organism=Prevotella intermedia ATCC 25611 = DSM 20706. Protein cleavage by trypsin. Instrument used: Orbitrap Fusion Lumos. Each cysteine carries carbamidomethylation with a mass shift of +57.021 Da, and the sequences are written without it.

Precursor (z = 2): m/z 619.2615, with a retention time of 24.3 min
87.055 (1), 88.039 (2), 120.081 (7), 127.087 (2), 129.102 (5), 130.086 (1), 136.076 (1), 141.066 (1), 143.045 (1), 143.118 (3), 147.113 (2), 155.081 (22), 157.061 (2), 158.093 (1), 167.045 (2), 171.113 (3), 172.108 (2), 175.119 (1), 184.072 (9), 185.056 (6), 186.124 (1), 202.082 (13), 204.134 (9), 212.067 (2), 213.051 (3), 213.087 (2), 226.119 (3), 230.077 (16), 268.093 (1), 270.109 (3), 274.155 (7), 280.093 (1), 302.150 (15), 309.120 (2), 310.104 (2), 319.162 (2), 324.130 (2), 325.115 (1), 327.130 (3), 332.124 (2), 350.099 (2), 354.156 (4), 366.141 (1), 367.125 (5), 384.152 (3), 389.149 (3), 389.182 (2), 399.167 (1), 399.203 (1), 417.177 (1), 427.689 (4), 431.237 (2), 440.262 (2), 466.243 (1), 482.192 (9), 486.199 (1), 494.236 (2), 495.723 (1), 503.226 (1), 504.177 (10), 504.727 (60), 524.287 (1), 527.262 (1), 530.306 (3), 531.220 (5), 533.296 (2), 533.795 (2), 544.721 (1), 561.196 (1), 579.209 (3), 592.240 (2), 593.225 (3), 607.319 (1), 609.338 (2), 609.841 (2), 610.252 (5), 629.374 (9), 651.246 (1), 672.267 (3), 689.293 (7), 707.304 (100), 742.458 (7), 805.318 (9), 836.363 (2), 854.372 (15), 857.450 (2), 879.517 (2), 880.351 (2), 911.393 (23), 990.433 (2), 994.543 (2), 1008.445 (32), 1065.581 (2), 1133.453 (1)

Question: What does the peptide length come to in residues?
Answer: The peptide is 11 residues long.

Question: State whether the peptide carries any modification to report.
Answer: Yes. The peptide carries the following: dioxidation on M8.

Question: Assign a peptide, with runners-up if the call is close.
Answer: NDPGFPQM[Dioxidation]DGK 0.90

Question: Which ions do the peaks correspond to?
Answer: 87.055 is a1 | 88.039 is immonium D | 120.081 is immonium F | 127.087 is PG-CO internal | 129.102 is y1-H2O | 130.086 is y1-NH3 | 147.113 is y1 | 155.081 is PG internal | 186.124 is y2-H2O | 202.082 is a2 | 204.134 is y2 | 212.067 is b2-H2O | 213.051 is b2-NH3 | 213.087 is DP internal | 226.119 is PQ internal | 230.077 is b2 | 270.109 is DPG internal | 302.150 is PGF internal | 309.120 is b3-H2O | 310.104 is b3-NH3 | 319.162 is y3 | 327.130 is b3 | 354.156 is y6(2+) | 366.141 is b4-H2O | 367.125 is b4-NH3 | 384.152 is b4 | 389.149 is PQM[Dioxidation] internal | 399.203 is PGFP internal | 417.177 is DPGF internal | 427.689 is y7(2+) | 482.192 is y4 | 495.723 is y9-H2O(2+) | 503.226 is a5 | 504.177 is PQM[Dioxidation]D internal | 504.727 is y9(2+) | 527.262 is PGFPQ internal | 531.220 is b5 | 561.196 is PQM[Dioxidation]DG internal | 592.240 is y5-H2O | 593.225 is y5-NH3 | 610.252 is y5 | 689.293 is y6-H2O | 707.304 is y6 | 836.363 is y7-H2O | 854.372 is y7 | 911.393 is y8 | 990.433 is y9-H2O | 1008.445 is y9